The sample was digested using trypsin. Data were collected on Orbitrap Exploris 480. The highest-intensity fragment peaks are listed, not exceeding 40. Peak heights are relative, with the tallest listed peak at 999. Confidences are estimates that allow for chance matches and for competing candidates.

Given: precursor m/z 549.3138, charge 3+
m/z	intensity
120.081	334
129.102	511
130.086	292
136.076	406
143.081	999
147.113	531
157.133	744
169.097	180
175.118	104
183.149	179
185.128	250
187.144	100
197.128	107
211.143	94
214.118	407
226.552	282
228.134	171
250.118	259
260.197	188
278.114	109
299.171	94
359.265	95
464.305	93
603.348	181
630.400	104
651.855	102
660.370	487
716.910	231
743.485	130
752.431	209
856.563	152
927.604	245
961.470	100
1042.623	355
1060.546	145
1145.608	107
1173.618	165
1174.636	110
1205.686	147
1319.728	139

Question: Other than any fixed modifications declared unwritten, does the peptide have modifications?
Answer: No, nothing to report.

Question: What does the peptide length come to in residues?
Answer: Residues: 15.

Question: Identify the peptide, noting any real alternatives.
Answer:
1. AAAINYDALIRDVLK (prob. 0.99)

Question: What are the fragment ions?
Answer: y1-18 at 129.102 | y1-17 at 130.086 | immonium Y at 136.076 | b2 at 143.081 | y1 at 147.113 | int AI-28 at 157.133 | int AI at 185.128 | b3 at 214.118 | int IN at 228.134 | int NY-28 at 250.118 | y2 at 260.197 | int NY at 278.114 | int AIN at 299.171 | y3 at 359.265 | y8^2+ at 464.305 | y10^2+ at 603.348 | y5 at 630.400 | y11-17^2+ at 651.855 | y11^2+ at 660.370 | y12^2+ at 716.910 | y13^2+ at 752.431 | y7 at 856.563 | y8 at 927.604 | y9 at 1042.623 | y10 at 1205.686 | y11 at 1319.728